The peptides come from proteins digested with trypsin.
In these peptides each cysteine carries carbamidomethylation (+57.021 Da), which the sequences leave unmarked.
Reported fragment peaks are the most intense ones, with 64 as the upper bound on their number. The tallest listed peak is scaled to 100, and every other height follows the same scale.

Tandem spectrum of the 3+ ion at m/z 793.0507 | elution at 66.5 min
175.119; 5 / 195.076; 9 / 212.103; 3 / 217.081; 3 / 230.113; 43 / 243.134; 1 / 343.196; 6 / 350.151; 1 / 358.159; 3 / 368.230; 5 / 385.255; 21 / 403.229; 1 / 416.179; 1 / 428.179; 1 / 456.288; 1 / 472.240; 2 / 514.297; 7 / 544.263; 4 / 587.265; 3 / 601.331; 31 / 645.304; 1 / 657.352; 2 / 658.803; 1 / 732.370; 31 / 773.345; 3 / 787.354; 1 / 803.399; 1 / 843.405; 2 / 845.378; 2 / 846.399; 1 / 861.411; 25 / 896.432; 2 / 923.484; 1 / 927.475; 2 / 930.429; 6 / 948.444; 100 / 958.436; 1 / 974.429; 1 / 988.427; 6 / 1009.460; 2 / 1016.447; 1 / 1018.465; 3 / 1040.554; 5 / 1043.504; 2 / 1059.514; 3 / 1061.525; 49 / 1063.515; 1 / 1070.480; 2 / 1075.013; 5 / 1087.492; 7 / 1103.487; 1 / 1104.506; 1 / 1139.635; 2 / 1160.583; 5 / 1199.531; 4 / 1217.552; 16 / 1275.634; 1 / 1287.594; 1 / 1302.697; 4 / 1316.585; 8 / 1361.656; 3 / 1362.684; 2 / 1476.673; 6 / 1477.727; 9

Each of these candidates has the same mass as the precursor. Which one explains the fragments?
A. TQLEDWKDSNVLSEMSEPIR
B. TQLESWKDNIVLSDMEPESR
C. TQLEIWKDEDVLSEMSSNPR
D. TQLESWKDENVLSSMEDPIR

Option A.

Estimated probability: 99%
Annotation:
948.444: y8
1061.525: y9
230.113: b2
601.331: y5
732.370: y6
861.411: y7
385.255: y3
1217.552: b10
514.297: y4
988.427: b17-17(2+)
930.429: y8-18
343.196: b3
1160.583: y10
175.119: y1
368.230: y3-17
1199.531: b10-18
217.081: internal SE
587.265: b5
773.345: b6
212.103: b2-18
1361.656: y12
358.159: internal LED
1009.460: y17-17(2+)
472.240: b4
843.405: y7-18
416.179: internal DSNV
1103.487: b9
243.134: internal LE
658.803: b11(2+)